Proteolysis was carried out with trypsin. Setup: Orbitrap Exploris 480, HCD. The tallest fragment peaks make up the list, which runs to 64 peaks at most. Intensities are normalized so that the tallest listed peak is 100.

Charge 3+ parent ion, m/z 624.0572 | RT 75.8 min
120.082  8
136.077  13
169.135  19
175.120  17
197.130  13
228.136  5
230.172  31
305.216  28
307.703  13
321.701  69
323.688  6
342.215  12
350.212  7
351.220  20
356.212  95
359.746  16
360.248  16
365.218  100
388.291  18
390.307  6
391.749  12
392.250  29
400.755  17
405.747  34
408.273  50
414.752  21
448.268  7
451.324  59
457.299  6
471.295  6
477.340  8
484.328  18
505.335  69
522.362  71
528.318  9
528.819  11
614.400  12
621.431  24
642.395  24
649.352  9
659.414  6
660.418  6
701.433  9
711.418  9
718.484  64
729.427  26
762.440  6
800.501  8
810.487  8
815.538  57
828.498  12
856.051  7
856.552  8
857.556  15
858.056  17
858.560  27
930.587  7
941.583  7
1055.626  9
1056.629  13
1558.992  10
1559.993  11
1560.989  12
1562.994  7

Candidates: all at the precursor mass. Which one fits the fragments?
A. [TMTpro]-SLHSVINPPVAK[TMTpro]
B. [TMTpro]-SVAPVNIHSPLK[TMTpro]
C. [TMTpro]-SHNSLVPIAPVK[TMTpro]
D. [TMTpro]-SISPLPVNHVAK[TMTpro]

Option A, [TMTpro]-SLHSVINPPVAK[TMTpro].

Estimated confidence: 99%
Fragment ions: 169.135 -> internal-PV-CO; 197.130 -> internal-PV; 228.136 -> internal-IN; 305.216 -> cleaved tag; 321.701 -> b(3)++; 356.212 -> b(4)-H2O++; 359.746 -> y(4)++; 365.218 -> b(4)++; 392.250 -> b(1)+; 405.747 -> b(5)-H2O++; 408.273 -> y(5)++; 414.752 -> b(5)++; 451.324 -> y(1)+; 471.295 -> b(6)++; 477.340 -> a(2)+; 505.335 -> b(2)+; 522.362 -> y(2)+; 528.318 -> b(7)++; 528.819 -> b(7)++ isotope; 614.400 -> a(3)+; 621.431 -> y(3)+; 642.395 -> b(3)+; 701.433 -> a(4)+; 711.418 -> b(4)-H2O+; 718.484 -> y(4)+; 729.427 -> b(4)+; 800.501 -> a(5)+; 810.487 -> b(5)-H2O+; 815.538 -> y(5)+; 828.498 -> b(5)+; 941.583 -> b(6)+; 1055.626 -> b(7)+